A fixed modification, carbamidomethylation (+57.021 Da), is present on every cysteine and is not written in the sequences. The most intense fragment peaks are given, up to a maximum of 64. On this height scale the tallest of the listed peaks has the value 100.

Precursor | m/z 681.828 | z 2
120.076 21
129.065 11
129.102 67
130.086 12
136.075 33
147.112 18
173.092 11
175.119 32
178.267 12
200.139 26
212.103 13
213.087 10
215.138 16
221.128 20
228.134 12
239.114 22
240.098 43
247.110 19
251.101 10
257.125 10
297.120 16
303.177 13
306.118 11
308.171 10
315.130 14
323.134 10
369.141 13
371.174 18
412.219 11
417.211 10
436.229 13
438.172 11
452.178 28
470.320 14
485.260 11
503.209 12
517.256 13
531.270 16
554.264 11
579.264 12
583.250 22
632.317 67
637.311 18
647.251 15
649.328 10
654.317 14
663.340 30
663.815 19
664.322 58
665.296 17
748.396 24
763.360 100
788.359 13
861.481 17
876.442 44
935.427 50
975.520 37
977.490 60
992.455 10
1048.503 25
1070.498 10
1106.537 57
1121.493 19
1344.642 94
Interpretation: QQETLMTQRPM
Estimated confidence: 0.99
Mods: none | Molecular formula: C55H95N17O19S2 | Monoisotopic mass: 1361.6432 Da | Intensity explained: 31% | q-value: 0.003 | Protein match: Uncharacterized protein (g.31530, A0A1B6GWY4) | Position in protein: 240-250 | Termini: one end was not made by the enzyme | Stretches of unproven order: Q8-R9, P10-M11
Explained peaks:
247.110,y2
531.270,y4
632.317,y5
763.360,y6
876.442,y7
977.490,y8
1106.537,y9
257.125,b2
239.114,b2-H2O
240.098,b2-NH3
369.141,b3-NH3
517.256,int(MTQR)

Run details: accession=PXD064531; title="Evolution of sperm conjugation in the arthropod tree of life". Sample conditions: organism: Cuerna striata; material: spermatostyles (pooled from several males); extract: SDS-PAGE gel slice, in-gel tryptic digest; fraction: gel slice 3. The proteins underwent trypsin digestion. Spectrometer: Orbitrap Fusion Lumos.